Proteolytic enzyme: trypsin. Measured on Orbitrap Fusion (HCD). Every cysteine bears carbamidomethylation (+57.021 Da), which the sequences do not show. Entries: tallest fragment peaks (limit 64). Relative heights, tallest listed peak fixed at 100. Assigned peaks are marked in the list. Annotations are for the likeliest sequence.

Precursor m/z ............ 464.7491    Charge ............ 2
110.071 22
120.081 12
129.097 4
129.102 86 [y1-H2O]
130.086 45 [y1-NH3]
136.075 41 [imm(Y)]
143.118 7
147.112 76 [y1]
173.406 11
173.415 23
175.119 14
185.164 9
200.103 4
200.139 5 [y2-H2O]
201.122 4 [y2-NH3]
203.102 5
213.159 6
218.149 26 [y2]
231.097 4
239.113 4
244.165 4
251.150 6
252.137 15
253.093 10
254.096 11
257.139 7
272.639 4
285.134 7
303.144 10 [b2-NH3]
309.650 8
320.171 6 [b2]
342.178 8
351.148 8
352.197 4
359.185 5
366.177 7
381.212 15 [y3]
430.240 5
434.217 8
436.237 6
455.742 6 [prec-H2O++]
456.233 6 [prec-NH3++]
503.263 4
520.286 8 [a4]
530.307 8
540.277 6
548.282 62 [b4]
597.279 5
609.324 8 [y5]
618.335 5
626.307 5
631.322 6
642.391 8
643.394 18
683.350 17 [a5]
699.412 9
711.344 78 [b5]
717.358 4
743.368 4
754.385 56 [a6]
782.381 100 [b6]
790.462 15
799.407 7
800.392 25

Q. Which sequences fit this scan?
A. {"YRVEYAK": "90%"}

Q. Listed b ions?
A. b2, b4, b5 and b6.